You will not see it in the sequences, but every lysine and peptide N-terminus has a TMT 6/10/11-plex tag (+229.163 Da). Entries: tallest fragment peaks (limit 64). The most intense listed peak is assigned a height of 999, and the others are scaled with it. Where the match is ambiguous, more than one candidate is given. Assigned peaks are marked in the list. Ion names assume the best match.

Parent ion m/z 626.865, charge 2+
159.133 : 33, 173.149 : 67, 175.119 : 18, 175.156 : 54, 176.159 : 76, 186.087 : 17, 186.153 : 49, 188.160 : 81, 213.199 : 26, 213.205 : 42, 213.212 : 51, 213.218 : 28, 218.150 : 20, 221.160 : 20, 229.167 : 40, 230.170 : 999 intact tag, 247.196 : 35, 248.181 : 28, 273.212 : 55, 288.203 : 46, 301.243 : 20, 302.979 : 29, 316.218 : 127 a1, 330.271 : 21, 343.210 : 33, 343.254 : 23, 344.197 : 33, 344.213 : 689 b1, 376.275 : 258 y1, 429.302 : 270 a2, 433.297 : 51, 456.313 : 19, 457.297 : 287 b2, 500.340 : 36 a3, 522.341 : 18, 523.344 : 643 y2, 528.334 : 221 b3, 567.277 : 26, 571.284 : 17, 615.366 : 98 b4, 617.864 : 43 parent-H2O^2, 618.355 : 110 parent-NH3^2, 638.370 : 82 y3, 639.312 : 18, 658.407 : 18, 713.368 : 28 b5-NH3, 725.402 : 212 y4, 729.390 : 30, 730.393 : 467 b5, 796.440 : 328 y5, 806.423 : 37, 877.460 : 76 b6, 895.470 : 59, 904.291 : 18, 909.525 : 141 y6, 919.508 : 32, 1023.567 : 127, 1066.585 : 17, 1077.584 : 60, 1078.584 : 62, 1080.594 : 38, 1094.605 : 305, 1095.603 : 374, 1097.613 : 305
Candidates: {"NIASDFK": "99%"}
PTMs: only the fixed ones
Theoretical neutral mass: 1251.7229 Da
Share of listed intensity explained: 67%
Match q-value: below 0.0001
Order taken from the database: none

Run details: Taxonomy: Equus caballus. The enzyme used for digestion was trypsin. Run on Q Exactive HF.